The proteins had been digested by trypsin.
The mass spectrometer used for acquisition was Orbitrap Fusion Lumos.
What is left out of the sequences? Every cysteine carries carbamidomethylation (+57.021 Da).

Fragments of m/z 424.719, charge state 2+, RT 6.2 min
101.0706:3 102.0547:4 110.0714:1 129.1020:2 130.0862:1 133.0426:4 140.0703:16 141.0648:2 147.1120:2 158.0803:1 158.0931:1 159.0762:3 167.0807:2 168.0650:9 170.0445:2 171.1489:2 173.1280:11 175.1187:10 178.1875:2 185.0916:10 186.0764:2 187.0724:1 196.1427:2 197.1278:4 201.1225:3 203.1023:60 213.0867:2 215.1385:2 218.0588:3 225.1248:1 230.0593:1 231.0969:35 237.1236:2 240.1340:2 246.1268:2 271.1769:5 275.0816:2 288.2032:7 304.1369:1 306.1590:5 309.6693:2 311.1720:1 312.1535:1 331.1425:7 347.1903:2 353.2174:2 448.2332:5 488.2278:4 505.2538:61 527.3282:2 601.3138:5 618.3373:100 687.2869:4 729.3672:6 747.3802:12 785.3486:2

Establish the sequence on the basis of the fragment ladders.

In neutral form, the 2+ precursor at m/z 424.719 has a mass of 847.423 Da.

In the y series, reading runs from the C-terminus and begins at water plus a proton (19.018):
y1 175.1187: +156.1009 = R
y2 288.2032: +113.0845 = L/I
y3 448.2332: +160.0300 = C(+57.02)
y4 505.2538: +57.0206 = G
y5 618.3373: +113.0835 = L/I
y6 747.3802: +129.0429 = E
From the last y ion to the whole peptide (MH+): 101.05 = T

Record: peptide TELGCLR, matched; mass 847.422 Da, calculated. These steps cannot tell L from I.

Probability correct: 0.99
Peak annotations: 175.1187 = y1 | 288.2032 = y2 | 448.2332 = y3 | 505.2538 = y4 | 618.3373 = y5 | 309.6693 = y5++ | 747.3802 = y6 | 231.0969 = b2 | 158.0931 = y1-NH3 | 271.1769 = y2-NH3 | 488.2278 = y4-NH3 | 601.3138 = y5-NH3 | 729.3672 = y6-H2O | 213.0867 = b2-H2O | 203.1023 = a2 | 218.0588 = int. GC | 331.1425 = int. LGC | 102.0547 = immonium E | 133.0426 = immonium C(cam)